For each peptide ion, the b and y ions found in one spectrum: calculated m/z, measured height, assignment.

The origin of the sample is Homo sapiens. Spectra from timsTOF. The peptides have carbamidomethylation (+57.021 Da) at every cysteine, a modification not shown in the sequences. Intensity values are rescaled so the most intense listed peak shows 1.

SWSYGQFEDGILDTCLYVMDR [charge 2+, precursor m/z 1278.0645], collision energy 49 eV
[421.186, 0.94](y3)  [581.235, 0.64](b5)  [683.318, 0.50](y5)  [1100.432, 0.58](b9)  [1172.507, 1.00](y9)  [1270.537, 0.58](b11)  [1285.592, 0.43](y10)  [1455.697, 0.56](y12)

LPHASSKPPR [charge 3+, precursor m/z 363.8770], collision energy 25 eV
[369.224, 1.00](y3)  [419.240, 0.26](b4)  [440.243, 0.68](y8²⁺)  [584.352, 0.56](y5)  [671.383, 0.76](y6)  [742.421, 0.32](y7)

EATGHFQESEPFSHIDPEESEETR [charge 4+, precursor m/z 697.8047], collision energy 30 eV
[276.167, 0.54](y2)  [375.667, 0.89](y6²⁺)  [405.209, 0.33](y3)  [450.696, 0.65](b8²⁺)  [488.715, 0.32](y8²⁺)  [494.212, 0.45](b9²⁺)  [496.215, 0.41](b5)  [534.252, 0.28](y4)  [558.733, 0.53](b10²⁺)  [621.284, 0.80](y5)
[643.283, 0.45](b6)  [671.299, 0.58](y11²⁺)  [714.815, 0.52](y12²⁺)  [750.326, 0.67](y6)  [771.342, 0.38](b7)  [788.350, 0.46](y13²⁺)  [836.876, 1.00](y14²⁺)  [879.369, 0.23](y7)  [900.385, 0.37](b8)  [901.397, 0.29](y15²⁺)
[944.913, 0.19](y16²⁺)  [976.422, 0.33](y8)  [987.417, 0.15](b9)  [1009.435, 0.24](y17²⁺)  [1019.943, 0.63](b18²⁺)  [1091.449, 0.21](y9)  [1116.459, 0.17](b10)  [1127.980, 0.11](b20²⁺)  [1146.998, 0.38](y19²⁺)  [1204.533, 0.23](y10)

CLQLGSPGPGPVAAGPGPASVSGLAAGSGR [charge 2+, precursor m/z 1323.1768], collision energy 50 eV
[515.265, 1.00](b4)  [874.474, 0.98](y10)  [1234.625, 0.72](b13)  [1305.662, 0.59](b14)  [1340.692, 0.85](y16)  [1411.729, 0.69](y17)